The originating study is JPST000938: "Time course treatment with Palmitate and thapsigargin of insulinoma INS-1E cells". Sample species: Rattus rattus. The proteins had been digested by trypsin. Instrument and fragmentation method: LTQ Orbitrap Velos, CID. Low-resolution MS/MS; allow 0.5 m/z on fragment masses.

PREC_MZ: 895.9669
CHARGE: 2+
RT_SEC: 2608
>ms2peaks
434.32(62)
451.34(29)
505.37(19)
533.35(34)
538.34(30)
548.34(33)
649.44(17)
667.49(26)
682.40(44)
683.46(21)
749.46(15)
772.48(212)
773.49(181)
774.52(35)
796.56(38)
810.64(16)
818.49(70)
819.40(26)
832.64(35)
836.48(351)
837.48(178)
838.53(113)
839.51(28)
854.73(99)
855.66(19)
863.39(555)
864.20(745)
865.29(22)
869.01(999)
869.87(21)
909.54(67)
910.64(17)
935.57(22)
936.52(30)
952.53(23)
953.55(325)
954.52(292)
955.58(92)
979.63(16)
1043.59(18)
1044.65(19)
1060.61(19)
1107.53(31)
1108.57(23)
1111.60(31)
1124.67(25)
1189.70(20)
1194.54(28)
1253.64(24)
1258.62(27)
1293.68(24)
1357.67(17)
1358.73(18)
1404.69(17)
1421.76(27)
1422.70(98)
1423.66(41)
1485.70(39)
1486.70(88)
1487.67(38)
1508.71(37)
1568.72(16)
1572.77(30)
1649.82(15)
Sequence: [+304.2054]-EVM[+15.9949]SDLEESK[+304.2054] [confident, 99%]
PTMs: an iTRAQ 8-plex tag on the N-terminus, oxidation on M3 and an iTRAQ 8-plex tag on K10
Explained intensity: 7%
Residues the ladder does not order: E1-V2, S4-D5
Annotation:
  451.34 y1
  505.37 a2
  533.35 b2
  538.34 y2
  667.49 y3
  749.46 b4-H2O
  796.56 y4
  909.54 y5
  910.64 y5+i
  1111.60 y7
  1124.67 b7
  1253.64 b8
  1258.62 y8